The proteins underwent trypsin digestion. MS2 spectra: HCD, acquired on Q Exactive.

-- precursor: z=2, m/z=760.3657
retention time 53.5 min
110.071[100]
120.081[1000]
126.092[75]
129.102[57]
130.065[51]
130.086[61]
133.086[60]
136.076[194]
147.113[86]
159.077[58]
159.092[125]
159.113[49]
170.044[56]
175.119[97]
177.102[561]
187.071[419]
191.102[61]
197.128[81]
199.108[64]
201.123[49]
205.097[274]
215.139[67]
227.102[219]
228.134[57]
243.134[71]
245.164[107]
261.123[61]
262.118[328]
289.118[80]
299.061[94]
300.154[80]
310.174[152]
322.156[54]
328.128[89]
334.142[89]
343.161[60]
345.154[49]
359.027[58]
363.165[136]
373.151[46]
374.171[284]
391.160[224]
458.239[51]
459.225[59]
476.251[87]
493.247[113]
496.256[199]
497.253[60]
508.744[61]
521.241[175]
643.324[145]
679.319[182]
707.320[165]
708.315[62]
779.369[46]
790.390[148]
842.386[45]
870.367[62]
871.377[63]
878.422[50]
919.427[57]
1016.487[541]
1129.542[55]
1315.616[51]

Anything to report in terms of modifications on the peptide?
Negative.

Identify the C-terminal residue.
K, lysine.

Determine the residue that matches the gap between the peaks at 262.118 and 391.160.
For a gap of 129.042, the match is glutamate (E), with residue mass 129.043.

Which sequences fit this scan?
{"GFGEIPEFFWYK": "very strong, 99%"}

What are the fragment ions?
120.08 = Imm-F | 129.10 = y1-H2O | 130.09 = y1-NH3 | 136.08 = Imm-Y | 147.11 = y1 | 159.08 = internal GE-CO | 159.09 = Imm-W | 177.10 = a2 | 187.07 = internal GE | 199.11 = internal PE-CO | 205.10 = b2 | 215.14 = internal EI-CO | 227.10 = internal PE | 243.13 = internal EI | 262.12 = b3 | 300.15 = internal GEI | 310.17 = y2 | 363.17 = a4 | 373.15 = b4-H2O | 374.17 = internal PEF | 391.16 = b4 | 496.26 = y3 | 508.74 = y7^2 | 521.24 = internal PEFF | 643.32 = y4 | 707.32 = internal PEFFW | 790.39 = y5 | 919.43 = y6 | 1016.49 = y7 | 1315.62 = y10

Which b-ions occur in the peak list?
b2, b3 and b4.

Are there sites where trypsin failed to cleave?
There are none.